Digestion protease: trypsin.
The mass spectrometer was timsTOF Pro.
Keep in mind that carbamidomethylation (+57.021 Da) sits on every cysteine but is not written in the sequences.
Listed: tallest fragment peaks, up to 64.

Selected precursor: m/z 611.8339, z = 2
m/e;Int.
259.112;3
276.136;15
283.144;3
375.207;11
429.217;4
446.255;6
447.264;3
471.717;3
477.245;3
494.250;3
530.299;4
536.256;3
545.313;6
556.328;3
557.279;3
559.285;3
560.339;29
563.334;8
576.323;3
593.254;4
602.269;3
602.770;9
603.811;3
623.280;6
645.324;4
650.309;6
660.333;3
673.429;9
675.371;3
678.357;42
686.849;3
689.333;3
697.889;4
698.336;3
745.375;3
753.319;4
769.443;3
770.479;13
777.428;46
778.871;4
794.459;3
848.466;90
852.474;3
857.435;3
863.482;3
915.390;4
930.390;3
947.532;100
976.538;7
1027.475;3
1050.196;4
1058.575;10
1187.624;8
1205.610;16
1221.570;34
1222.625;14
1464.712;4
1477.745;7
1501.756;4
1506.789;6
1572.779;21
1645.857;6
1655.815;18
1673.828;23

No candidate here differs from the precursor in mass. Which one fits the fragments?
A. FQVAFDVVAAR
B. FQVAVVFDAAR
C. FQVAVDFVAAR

FQVAVDFVAAR, option C. Counting the matched b and y ions gives 5 for A, 7 for B and 9 for C.

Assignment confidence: 0.99
Fragment assignments:
* 259.112 = b2-NH3
* 276.136 = b2
* 375.207 = b3
* 429.217 = b4-NH3
* 545.313 = b5
* 563.334 = y5
* 660.333 = b6
* 678.357 = y6
* 777.428 = y7
* 848.466 = y8
* 947.532 = y9
* 1058.575 = y10-NH3
Probably co-isolated: VPHELVFLANHDEATPIGLVGSK (4+, m/z 611.58): y6 560.339, y7 673.429, y8 770.479, b13 1501.756, b14 1572.779, b15 1673.828